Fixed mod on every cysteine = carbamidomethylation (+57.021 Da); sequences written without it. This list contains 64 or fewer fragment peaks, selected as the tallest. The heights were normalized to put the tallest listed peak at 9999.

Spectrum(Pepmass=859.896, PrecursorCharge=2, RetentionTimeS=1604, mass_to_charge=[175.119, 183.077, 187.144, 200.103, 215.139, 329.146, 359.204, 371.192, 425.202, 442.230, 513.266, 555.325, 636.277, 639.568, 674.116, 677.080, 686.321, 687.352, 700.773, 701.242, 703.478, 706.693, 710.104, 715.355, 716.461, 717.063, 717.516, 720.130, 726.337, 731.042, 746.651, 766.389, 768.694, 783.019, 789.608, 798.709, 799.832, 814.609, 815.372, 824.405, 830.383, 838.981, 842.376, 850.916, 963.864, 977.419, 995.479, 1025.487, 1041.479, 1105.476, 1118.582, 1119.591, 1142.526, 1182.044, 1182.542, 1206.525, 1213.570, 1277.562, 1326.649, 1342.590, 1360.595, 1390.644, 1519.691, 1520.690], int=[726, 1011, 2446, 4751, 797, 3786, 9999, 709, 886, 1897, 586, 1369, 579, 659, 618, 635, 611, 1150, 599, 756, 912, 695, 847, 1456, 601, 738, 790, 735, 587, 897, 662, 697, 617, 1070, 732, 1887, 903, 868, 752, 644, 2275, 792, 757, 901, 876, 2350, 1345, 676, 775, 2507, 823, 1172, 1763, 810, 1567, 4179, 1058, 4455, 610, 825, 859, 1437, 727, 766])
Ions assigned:
y1: 175.12
b2-NH3: 183.08
b2: 200.10
b3: 329.15
y3: 359.20
int. QEL: 371.19
b4-NH3: 425.20
b4: 442.23
b5: 513.27
y5: 555.33
y6: 715.36
y14-H2O++: 815.37
y7: 830.38
y8: 977.42
y9-CH4SO: 1041.48
y9: 1105.48
y10-CH4SO: 1142.53
y10: 1206.53
y11-CH4SO: 1213.57
y11: 1277.56
y12-CH4SO: 1326.65
b12: 1360.60
y12: 1390.64
y13: 1519.69
y13 M+1: 1520.69
Proposed peptides:
1) AQELATQM[Oxidation]DCPVPSR	99%
Mods: oxidation on M8
Molecular formula: C69H115N21O26S2
Theoretical neutral mass: 1717.7764 Da
Share of listed intensity explained: 60%
Protein's organism: Toxoplasma gondii

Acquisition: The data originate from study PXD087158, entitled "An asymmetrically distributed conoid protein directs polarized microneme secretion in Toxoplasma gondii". The sample comes from Toxoplasma gondii ME49. Biotinylated proteins enriched on streptavidin magnetic beads, separated by SDS-PAGE, in-gel reduced, alkylated and trypsin-digested; peptides analysed by LC-MS/MS on Orbitrap Astral and Orbitrap Eclipse. Sample conditions: extract: streptavidin enrichment of biotinylated proteins, in-gel tryptic digest. The sample was digested using trypsin.